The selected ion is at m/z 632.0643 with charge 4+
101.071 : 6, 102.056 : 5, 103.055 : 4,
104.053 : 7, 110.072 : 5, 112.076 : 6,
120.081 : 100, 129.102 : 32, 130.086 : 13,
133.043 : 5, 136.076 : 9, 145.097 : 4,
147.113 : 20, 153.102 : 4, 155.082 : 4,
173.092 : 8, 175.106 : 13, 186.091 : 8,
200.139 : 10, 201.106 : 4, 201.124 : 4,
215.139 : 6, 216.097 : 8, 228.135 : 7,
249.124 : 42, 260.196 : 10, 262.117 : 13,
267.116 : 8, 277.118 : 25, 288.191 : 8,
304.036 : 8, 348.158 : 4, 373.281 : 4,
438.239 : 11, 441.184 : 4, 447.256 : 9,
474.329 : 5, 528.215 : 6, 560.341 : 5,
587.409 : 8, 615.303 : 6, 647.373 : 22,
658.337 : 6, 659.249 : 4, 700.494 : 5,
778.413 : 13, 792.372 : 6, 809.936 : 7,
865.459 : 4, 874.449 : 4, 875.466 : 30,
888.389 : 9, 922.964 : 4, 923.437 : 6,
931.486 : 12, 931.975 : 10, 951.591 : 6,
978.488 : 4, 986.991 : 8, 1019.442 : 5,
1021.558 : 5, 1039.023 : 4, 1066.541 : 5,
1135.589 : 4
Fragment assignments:
101.071  immonium Q
102.056  immonium E
110.072  immonium H
120.081  immonium F
129.102  y1-H2O
130.086  y1-NH3
133.043  immonium C(cam)
136.076  immonium Y
145.097  int(AT-CO)
147.113  y1
155.082  int(AT-H2O)
173.092  int(AT)
215.139  int(LT)
216.097  int(SQ)
249.124  a2
260.196  y2
277.118  b2
348.158  b3
373.281  y3
474.329  y4
587.409  y5
700.494  y6
809.936  y13++
865.459  y14-H2O++
874.449  y14++
922.964  y15-NH3++
931.486  y15++
951.591  y8
986.991  y16-NH3++
1039.023  y17++
Candidate peptides:
#1 FEATSQNEC(cam)ESYKNHLLTLLK (99%)
Elemental formula: C110H173N29O37S; Calculated mass: 2524.2268 Da; Share of listed intensity explained: 58%; Bonds covered: 13 of 20; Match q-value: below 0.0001; Organism: Helicobacter cinaedi; Measured neutral mass: 2524.228 Da

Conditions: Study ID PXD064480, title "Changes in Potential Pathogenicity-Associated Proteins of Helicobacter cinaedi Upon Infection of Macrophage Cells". Organism: Helicobacter cinaedi CCUG 18818 = ATCC BAA-847. Conditions of this sample: strain: ATCC BAA-847. Enzyme: trypsin. Which instrument? Q Exactive HF.